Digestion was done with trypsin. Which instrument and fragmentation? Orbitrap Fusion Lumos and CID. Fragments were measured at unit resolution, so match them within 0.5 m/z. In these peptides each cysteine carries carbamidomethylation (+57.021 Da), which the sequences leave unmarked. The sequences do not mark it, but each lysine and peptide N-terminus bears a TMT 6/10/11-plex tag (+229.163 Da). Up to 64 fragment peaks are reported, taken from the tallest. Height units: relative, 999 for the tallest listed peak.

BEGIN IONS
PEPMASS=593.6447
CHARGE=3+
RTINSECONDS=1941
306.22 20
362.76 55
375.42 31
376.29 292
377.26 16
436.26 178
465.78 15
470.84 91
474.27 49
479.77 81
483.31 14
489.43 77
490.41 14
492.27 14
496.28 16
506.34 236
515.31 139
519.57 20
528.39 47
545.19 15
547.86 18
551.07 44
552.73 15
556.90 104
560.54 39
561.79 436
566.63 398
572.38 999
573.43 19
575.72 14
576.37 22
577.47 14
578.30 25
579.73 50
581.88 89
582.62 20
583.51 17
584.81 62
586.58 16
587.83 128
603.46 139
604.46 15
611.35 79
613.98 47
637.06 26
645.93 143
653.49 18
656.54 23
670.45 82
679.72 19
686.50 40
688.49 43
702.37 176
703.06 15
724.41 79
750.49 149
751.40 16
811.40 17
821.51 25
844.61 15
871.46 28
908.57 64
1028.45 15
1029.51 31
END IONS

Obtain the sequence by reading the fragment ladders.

The precursor's neutral mass is 1777.912 Da, given m/z 593.6447 and charge 3+.

In the y series, reading runs from the C-terminus and begins at water plus a proton (19.018):
y1 376.29: +357.27 = K(+229.16)
y2 489.43: +113.14 = L/I
y3 603.46: +114.03 = N
y4 750.49: +147.03 = perhaps F, or M(+15.99)
y5 821.51: +71.02 = A
y6 908.57: +87.06 = S
From the last y ion to the whole peptide (MH+): 870.35 = residues not identified by this step

b series, N-terminal end first, starting from the mass of a proton (1.007):
b2 474.27: +473.26 = a gap consistent with D + E, or F + P, or L/I + M, or M(+15.99) + P, after taking off the terminal +229.16
b3 611.35: +137.08 = H
b4 724.41: +113.06 = L/I
b5 871.46: +147.05 = perhaps F, or M(+15.99)
b7 1029.51: +158.05 = a gap consistent with A + S, or G + T

Putting the steps together: <gap 473.26>HL<gap 147.05>SA<gap 147.03>NLK. This is not a full sequence. Read L as L or I.

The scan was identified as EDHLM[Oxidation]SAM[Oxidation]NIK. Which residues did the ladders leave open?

[TMT6plex]-ED weighs 473.232, for the gap of 473.26.
M[Oxidation] weighs 147.035, for the gap of 147.05.
M[Oxidation] weighs 147.035, for the gap of 147.03.
Peptide mass: 1777.911 Da (calculated).

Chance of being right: 99%
Matched peaks:
m/z 376.29: y1
m/z 489.43: y2
m/z 603.46: y3
m/z 750.49: y4
m/z 821.51: y5
m/z 908.57: y6
m/z 528.39: y7^2+
m/z 584.81: y8^2+
m/z 474.27: b2
m/z 611.35: b3
m/z 724.41: b4
m/z 362.76: b4^2+
m/z 871.46: b5
m/z 479.77: b6^2+
m/z 1029.51: b7
m/z 515.31: b7^2+
m/z 645.93: b9^2+
m/z 470.84: b6-H2O^2+
m/z 506.34: b7-H2O^2+
m/z 436.26: b5^2+ or y9^3+
m/z 587.83: precursor-H2O^3+
m/z 377.26: y1 isotope
m/z 490.41: y2 isotope
m/z 604.46: y3 isotope
m/z 751.40: y4 isotope